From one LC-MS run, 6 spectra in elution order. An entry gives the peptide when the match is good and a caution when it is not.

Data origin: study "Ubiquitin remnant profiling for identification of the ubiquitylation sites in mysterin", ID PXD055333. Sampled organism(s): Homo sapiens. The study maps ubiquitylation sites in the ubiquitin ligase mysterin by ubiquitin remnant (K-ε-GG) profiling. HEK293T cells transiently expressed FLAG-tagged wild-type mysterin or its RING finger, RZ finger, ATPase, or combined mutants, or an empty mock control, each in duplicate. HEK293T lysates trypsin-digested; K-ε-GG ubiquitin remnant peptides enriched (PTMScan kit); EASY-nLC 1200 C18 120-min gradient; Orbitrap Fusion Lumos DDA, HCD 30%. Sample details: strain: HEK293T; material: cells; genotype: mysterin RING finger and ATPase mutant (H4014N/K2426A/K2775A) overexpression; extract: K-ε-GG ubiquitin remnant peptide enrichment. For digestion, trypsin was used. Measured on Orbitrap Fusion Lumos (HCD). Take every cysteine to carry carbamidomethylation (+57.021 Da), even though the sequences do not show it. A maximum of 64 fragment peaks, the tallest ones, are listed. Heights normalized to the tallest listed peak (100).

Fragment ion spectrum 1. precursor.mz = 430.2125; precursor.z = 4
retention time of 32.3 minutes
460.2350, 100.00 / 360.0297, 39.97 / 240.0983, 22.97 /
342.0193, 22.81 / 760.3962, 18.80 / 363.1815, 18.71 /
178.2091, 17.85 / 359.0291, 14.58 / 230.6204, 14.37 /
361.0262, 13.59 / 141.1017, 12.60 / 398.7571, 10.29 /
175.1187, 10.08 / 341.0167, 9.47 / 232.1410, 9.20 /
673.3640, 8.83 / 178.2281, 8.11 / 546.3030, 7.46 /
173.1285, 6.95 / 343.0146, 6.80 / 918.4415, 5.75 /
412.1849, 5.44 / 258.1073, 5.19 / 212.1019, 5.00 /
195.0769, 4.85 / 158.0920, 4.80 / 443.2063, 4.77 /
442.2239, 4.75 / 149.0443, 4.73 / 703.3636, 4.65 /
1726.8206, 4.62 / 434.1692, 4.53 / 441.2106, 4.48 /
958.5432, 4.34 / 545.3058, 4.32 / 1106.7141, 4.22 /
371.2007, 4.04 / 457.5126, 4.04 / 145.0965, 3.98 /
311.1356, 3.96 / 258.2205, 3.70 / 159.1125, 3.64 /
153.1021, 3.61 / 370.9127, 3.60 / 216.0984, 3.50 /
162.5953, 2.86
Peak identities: 175.12 is y1 +R, 232.14 is y2 +G, 363.18 is y3 +M, 460.24 is y4 +P, 230.62 is y4(2+), 918.44 is y7 +DTK[GG], 258.11 is b2 +EQ, 158.09 is y1-NH3, 442.22 is y4-H2O, 443.21 is y4-NH3, 240.10 is b2-H2O, 311.14 is b3-H2O, 412.18 is b4-H2O, 371.20 is int(GAK[GG])
Proposed sequence: EQATGAK[GG]DTK[GG]PMGR (40%)

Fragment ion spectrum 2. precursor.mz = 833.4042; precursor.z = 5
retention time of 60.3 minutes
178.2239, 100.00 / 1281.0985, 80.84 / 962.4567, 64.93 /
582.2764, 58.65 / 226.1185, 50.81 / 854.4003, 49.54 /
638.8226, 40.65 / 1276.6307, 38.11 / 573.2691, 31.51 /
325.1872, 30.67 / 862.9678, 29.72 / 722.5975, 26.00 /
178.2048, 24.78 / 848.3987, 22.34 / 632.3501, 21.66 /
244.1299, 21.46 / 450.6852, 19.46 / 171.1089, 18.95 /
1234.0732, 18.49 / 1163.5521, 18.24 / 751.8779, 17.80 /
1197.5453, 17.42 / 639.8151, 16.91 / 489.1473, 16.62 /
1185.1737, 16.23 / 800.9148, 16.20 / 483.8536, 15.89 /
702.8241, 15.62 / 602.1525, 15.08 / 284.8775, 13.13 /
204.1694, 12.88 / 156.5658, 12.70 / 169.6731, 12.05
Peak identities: 632.35 is y5, 1281.10 is y23(2+), 854.40 is y23(3+), 962.46 is y26(3+) +PQV, 1163.55 is b11, 582.28 is b11(2+), 1276.63 is b12 +L, 638.82 is b12(2+), 800.91 is b15(2+) +PQV, 573.27 is b11-H2O(2+), 226.12 is int(PQ), 325.19 is int(PQV)
Proposed sequence: SDVTHHAVTSQLPQVPAGAGSRPIGEQEEEEYETK[GG]GGR isolated at M+2 (60%)

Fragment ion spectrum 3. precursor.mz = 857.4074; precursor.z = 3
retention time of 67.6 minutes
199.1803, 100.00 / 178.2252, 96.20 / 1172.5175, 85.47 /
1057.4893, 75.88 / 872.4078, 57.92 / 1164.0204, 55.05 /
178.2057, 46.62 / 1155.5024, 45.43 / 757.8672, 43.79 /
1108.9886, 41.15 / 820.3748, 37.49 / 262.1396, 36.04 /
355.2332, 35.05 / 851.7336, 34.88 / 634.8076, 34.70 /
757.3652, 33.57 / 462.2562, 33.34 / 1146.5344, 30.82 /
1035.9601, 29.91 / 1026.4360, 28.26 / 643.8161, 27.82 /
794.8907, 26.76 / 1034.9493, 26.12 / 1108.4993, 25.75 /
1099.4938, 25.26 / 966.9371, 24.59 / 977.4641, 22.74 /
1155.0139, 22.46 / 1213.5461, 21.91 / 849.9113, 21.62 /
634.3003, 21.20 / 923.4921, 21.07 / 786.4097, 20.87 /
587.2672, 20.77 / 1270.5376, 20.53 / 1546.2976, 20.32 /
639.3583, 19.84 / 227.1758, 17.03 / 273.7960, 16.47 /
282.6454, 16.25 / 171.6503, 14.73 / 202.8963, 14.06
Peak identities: 262.14 is y2 +DK, 462.26 is y4 +TV, 872.41 is y8, 1057.49 is y10 +GQ, 1172.52 is y11 +D, 1034.95 is y18(2+), 1108.50 is y19(2+) +F, 227.18 is b2 +LI, 355.23 is b3 +Q, 639.36 is b5 +FH, 923.49 is b7 +FH, 757.37 is b12(2+), 849.91 is b14(2+) +GQ, 1155.50 is y11-NH3, 1026.44 is y18-NH3(2+), 1099.49 is y19-H2O(2+), 1164.02 is y20-NH3(2+), 634.30 is b10-H2O(2+), 1146.53 is b20-NH3(2+), 199.18 is a2, 851.73 is precursor-NH3(3+), 757.87 is b12(2+) 13C
Proposed sequence: LIQFHFHW[Dioxidation]GSLDGQGSEHTVDK (35%)

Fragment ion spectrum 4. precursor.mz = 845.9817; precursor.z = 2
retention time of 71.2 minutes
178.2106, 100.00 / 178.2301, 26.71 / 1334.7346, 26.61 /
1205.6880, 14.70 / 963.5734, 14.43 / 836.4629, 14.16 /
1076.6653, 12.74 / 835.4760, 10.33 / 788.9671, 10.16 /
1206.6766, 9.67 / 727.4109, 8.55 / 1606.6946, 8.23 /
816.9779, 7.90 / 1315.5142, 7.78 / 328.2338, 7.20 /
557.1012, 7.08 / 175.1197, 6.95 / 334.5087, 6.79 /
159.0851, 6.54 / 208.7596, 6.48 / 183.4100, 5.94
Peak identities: 175.12 is y1 +R, 835.48 is y7, 963.57 is y8 +K, 1076.67 is y9 +I, 1205.69 is y10 +E, 1334.73 is y11 +E, 727.41 is b5, 328.23 is a2, 836.46 is precursor-H2O(2+)
Proposed sequence: K[GG]IEEIKDFLLTAR isolated at M+1 (99%)

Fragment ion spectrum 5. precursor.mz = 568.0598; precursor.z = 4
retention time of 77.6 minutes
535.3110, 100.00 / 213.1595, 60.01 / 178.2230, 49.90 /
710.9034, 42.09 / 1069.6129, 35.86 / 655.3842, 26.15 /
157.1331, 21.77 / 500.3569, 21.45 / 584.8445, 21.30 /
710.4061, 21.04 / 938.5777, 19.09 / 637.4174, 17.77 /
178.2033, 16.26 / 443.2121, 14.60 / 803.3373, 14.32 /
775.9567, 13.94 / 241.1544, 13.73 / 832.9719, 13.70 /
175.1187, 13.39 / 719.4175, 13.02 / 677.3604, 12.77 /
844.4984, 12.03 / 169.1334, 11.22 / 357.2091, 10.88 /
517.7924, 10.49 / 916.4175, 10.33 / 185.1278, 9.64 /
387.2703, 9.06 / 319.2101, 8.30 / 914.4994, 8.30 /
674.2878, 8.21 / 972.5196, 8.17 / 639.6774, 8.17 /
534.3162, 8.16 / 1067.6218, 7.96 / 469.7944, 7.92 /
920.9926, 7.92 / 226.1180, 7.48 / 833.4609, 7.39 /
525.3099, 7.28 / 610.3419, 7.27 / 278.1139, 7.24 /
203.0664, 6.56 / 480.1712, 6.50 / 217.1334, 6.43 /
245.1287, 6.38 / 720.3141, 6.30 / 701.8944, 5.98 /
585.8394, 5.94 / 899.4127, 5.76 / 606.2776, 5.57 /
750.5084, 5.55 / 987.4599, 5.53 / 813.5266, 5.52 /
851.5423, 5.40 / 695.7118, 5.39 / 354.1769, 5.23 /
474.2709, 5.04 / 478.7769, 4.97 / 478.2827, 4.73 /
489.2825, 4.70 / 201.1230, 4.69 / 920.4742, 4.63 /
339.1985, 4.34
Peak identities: 175.12 is y1 +R, 489.28 is y4 +EGK, 844.50 is y6 +IK[GG], 1069.61 is y8 +PQ, 535.31 is y8(2+), 357.21 is y8(3+), 584.84 is y9(2+) +V, 185.13 is b2 +AL, 987.46 is b8, 157.13 is a2, 803.34 is int(PFWNEE)
Proposed sequence: ALPFWNEEIVPQIK[GG]EGKR isolated at M+1 (60%) or ALPFWNEEIVPQIKEGK[GG]R isolated at M+1 (30%)

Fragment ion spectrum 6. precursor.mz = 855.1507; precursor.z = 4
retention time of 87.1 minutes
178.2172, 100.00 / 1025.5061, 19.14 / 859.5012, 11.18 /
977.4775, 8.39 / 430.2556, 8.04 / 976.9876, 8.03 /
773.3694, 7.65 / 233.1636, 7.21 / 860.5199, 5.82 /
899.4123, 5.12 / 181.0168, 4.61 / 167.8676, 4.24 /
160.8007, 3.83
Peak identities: 859.50 is y6, 430.26 is y6(2+), 976.99 is y16(2+), 1025.51 is y17(2+) +P
Proposed sequence: GFMMEPDWPLYPPPSHACEDSLPPYK[GG]LK isolated at M+1 (55%) or GFMMEPDWPLYPPPSHACEDSLPPYKLK[GG] isolated at M+1 (5%)